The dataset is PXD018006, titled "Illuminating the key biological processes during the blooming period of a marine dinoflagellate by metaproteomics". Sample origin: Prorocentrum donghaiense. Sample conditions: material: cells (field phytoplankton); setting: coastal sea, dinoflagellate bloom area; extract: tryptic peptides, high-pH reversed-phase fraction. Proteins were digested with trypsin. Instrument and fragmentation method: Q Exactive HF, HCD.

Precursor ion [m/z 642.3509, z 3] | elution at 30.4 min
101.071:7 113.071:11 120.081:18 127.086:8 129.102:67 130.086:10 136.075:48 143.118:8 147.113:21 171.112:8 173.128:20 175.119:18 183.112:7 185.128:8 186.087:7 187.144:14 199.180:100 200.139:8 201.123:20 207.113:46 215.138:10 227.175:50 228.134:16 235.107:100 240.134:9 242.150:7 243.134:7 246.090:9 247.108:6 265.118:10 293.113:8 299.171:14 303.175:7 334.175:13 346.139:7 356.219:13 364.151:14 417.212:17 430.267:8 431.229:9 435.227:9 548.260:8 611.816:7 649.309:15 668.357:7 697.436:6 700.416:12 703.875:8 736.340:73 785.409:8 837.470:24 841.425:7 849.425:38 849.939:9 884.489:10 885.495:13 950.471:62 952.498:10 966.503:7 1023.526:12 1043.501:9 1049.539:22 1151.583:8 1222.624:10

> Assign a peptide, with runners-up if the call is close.
  LLEYALAQADHGGRPSVK (prob. 0.90)

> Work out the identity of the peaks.
* 147.11 = y1
* 430.27 = y4
* 700.42 = y7
* 837.47 = y8
* 952.50 = y9
* 1023.53 = y10
* 1151.58 = y11
* 1222.62 = y12
* 611.82 = y12(2+)
* 668.36 = y13(2+)
* 703.88 = y14(2+)
* 785.41 = y15(2+)
* 849.94 = y16(2+)
* 227.18 = b2
* 356.22 = b3
* 129.10 = y1-H2O
* 130.09 = y1-NH3
* 841.43 = y16-NH3(2+)
* 884.49 = b8-H2O
* 199.18 = a2
* 346.14 = int. EYA-H2O
* 364.15 = int. EYA
* 101.07 = immonium Q
* 136.08 = immonium Y

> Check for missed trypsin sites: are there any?
Missed cleavages: none.

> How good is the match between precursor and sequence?
Calculated m/z 642.3462 implies an error of +7.4 ppm.

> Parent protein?
Condensation domain-containing protein (PCOR1329_LOCUS48736, A0ABN9UI29, Prorocentrum cordatum), residues 111 to 128.

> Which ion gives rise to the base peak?
m/z 199.180, ion a2, the first 2 residues (LL), charge 1+, minus CO.